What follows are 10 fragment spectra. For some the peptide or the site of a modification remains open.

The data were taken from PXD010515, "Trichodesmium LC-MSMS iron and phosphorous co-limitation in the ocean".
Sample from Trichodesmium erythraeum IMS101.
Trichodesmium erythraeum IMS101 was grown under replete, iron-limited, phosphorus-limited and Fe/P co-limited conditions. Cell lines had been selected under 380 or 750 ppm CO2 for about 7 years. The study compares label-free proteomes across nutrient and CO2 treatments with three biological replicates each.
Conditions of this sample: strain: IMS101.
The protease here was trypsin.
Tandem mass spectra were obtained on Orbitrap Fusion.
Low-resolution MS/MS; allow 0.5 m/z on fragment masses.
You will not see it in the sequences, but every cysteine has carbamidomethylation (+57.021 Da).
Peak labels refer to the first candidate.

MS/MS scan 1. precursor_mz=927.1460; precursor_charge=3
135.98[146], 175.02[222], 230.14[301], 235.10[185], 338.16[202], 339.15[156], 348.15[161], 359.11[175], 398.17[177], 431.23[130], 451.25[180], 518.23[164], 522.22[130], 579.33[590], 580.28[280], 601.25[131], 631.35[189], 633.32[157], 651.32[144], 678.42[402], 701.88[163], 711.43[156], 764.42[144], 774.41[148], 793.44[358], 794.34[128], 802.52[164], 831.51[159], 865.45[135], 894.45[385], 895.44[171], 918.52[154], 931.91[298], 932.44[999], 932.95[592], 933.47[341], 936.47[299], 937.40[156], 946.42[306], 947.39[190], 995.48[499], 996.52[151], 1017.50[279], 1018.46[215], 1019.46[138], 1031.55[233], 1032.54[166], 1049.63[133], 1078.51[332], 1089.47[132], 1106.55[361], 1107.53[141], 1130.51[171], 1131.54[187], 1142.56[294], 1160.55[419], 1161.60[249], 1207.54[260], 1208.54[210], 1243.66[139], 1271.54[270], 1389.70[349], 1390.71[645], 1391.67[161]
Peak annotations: no ion series assigned
Peptide candidates: unassigned

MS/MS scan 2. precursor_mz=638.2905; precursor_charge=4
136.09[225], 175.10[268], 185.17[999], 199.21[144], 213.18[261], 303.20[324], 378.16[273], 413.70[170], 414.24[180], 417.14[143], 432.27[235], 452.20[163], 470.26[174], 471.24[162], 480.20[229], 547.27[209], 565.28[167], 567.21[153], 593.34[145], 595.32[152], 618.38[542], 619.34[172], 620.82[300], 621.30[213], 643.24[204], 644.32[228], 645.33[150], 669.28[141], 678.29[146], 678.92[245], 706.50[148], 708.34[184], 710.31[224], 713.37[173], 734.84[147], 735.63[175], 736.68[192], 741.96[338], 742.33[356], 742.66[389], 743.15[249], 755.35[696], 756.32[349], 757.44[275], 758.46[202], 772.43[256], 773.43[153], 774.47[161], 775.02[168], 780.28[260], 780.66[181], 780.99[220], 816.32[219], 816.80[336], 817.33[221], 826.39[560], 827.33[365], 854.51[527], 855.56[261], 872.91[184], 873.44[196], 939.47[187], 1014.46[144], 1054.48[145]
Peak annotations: no ion series assigned
Peptide candidates: not identified

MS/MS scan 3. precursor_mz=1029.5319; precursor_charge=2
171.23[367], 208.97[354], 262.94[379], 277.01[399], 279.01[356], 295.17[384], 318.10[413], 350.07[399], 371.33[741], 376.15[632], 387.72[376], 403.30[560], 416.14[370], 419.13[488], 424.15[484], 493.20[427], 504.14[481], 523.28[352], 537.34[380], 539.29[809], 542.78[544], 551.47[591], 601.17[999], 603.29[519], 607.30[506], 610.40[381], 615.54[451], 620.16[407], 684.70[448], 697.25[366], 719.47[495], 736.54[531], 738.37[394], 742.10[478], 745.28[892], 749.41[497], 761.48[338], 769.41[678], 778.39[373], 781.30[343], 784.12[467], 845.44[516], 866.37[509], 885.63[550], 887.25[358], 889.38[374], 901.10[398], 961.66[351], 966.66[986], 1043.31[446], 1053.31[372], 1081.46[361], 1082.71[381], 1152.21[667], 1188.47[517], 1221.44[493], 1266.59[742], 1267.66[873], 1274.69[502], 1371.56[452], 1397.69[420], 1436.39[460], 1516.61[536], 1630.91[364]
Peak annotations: no ion series assigned
Peptide candidates: no confident match

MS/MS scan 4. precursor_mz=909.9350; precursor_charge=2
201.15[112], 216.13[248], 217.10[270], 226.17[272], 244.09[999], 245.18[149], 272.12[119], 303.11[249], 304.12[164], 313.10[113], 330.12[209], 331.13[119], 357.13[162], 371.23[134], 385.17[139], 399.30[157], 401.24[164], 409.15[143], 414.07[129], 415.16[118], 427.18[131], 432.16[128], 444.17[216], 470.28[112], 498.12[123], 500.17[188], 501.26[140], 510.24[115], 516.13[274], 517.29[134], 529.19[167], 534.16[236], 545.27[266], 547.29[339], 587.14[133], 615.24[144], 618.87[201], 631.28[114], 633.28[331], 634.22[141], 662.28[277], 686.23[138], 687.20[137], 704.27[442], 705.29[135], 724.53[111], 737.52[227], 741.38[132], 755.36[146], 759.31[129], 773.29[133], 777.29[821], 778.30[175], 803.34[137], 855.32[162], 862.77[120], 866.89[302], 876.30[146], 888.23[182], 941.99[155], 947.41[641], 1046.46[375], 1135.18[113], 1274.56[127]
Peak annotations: no ion series assigned
Peptide candidates: no confident match

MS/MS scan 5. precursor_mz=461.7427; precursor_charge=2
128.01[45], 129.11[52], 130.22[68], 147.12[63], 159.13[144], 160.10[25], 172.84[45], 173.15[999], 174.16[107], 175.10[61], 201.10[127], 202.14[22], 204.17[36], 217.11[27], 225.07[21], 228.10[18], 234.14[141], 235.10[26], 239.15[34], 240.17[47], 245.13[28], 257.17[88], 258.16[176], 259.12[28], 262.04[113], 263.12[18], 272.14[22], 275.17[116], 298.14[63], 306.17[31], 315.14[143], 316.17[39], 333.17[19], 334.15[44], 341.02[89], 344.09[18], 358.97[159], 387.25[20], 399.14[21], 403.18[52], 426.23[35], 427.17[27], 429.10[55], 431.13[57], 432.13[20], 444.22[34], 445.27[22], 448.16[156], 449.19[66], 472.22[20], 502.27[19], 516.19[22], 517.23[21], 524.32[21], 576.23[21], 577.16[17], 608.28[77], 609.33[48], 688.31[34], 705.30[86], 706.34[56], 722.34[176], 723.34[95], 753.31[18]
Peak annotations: y1+ +K = 147.12 | y2+ +Q = 275.17 | y4+ +FW = 608.28 | y5+ +N = 722.34 | b2+ +SL = 201.10 | b3+ +N = 315.14 | y1-H2O+ = 129.11 | y2-H2O+ = 257.17 | y2-NH3+ = 258.16 | y5-NH3+ = 705.30 | b3-NH3+ = 298.14 | a2+ = 173.15 | imm(W) = 159.13 | y5+ 13C = 723.34
Peptide candidates:
  SLNFWQK, 40%
  anything else, 60%

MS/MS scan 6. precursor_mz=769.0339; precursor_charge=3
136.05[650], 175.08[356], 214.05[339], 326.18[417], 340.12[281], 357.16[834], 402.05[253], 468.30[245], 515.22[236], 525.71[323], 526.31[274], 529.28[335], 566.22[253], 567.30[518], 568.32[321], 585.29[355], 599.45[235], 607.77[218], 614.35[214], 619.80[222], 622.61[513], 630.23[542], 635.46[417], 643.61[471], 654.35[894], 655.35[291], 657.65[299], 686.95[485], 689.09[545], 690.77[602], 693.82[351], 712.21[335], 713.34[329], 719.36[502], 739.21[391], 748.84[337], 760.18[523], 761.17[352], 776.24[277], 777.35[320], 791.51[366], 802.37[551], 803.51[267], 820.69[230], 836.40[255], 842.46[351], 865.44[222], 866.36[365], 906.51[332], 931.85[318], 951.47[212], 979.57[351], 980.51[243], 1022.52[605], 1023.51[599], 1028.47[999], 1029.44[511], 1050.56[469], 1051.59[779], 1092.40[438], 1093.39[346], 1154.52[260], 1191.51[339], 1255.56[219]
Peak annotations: no ion series assigned
Peptide candidates: no reliable match

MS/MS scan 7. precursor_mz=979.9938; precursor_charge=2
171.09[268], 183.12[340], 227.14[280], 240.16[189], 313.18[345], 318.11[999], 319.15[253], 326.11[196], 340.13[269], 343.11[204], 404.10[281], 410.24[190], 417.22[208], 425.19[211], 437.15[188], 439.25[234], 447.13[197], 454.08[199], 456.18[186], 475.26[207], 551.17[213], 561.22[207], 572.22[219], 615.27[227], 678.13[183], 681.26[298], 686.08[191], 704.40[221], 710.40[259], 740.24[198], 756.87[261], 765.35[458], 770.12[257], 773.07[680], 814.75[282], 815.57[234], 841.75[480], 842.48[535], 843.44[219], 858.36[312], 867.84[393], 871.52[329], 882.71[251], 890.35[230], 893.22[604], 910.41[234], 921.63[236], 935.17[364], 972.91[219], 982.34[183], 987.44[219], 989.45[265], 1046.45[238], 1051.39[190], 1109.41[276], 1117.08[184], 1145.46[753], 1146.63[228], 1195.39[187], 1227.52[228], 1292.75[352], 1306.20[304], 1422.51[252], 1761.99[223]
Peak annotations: y4+ = 561.22 | y7+ +ITD = 890.35 | y8+ +V = 989.45 | y10+ +GV = 1145.46 | y11+ +F = 1292.75 | b4+ = 425.19 | b8+ = 871.52 | y10+ 13C = 1146.63
Peptide candidates:
  VNNPIEFGVVITDEEQR, 65%
  anything else, 35%

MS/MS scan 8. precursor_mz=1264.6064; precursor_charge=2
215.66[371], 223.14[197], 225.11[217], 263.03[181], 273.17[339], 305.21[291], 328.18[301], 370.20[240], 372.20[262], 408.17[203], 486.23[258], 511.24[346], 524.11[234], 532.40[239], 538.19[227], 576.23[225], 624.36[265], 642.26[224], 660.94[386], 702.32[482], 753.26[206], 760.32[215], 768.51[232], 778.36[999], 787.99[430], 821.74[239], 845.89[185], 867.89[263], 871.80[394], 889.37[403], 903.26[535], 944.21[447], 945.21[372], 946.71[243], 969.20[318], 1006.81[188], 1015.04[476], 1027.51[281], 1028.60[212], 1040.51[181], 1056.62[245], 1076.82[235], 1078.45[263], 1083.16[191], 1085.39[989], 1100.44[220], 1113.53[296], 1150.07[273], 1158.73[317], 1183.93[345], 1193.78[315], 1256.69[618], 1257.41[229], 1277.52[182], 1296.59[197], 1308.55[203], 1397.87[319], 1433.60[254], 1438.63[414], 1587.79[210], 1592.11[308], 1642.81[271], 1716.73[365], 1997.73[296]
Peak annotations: no ion series assigned
Peptide candidates: no confident match

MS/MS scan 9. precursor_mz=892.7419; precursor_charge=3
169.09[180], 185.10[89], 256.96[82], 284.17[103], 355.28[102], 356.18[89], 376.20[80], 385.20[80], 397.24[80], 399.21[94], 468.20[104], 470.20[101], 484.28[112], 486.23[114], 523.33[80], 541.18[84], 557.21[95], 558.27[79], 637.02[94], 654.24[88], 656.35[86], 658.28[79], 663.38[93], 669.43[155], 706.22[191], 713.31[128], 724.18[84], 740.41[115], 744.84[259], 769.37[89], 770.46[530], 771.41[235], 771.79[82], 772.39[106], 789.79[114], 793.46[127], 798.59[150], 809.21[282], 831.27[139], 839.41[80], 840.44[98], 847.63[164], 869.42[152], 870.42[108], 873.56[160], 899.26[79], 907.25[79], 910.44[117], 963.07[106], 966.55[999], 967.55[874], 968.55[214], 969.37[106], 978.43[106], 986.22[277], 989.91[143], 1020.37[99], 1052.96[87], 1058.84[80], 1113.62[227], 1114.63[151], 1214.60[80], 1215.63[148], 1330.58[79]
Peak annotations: no ion series assigned
Peptide candidates: unidentified

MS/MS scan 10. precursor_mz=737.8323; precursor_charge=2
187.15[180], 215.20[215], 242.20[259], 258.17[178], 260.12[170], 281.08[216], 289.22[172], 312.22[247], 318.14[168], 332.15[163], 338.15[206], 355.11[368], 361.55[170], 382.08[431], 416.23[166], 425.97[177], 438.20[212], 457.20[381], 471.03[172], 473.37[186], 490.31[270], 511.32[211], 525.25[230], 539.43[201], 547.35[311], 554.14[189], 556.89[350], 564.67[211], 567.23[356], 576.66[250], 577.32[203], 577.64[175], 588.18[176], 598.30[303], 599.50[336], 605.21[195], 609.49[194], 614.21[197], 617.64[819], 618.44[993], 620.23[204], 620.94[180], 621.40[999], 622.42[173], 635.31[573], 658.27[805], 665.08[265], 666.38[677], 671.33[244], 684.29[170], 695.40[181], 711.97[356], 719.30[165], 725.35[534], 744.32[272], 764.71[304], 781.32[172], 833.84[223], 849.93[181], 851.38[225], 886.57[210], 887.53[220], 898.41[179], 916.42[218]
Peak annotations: no ion series assigned
Peptide candidates: no reliable match